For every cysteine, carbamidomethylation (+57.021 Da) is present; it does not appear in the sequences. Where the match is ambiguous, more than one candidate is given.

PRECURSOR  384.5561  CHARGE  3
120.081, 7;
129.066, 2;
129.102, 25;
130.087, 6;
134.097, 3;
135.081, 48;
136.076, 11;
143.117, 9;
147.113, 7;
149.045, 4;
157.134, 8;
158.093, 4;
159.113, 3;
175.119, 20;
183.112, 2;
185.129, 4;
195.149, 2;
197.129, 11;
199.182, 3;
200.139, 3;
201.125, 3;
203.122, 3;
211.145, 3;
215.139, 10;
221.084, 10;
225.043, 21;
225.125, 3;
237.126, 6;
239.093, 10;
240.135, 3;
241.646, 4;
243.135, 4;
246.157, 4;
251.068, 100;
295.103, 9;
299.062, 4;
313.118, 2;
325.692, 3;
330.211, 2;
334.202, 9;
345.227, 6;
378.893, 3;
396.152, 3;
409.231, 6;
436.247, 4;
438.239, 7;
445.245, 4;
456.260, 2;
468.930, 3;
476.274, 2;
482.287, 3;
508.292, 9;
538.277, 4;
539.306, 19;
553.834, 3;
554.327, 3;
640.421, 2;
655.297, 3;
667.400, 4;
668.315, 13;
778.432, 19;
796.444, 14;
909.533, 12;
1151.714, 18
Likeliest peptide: ELIEKGHGIR - almost certain, 99%
Chemical formula: C50H86N16O15; Explained intensity: 24%; Cleavages seen: 7 of 9; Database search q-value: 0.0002
Matched peaks: y1 = 175.119; y3 = 345.227; y4 = 482.287; y4²⁺ = 241.646; y5 = 539.306; y6 = 667.400; y6²⁺ = 334.202; y7 = 796.444; y8 = 909.533; b2 = 243.135; y1-NH3 = 158.093; y6-NH3²⁺ = 325.692; y7-H2O = 778.432; b2-H2O = 225.125; a2 = 215.139

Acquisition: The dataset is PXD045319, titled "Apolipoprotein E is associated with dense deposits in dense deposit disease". The sample analysed here came from Homo sapiens. Sample details: material: laser-microdissected glomeruli (FFPE kidney biopsy). Enzyme used for proteolysis: trypsin.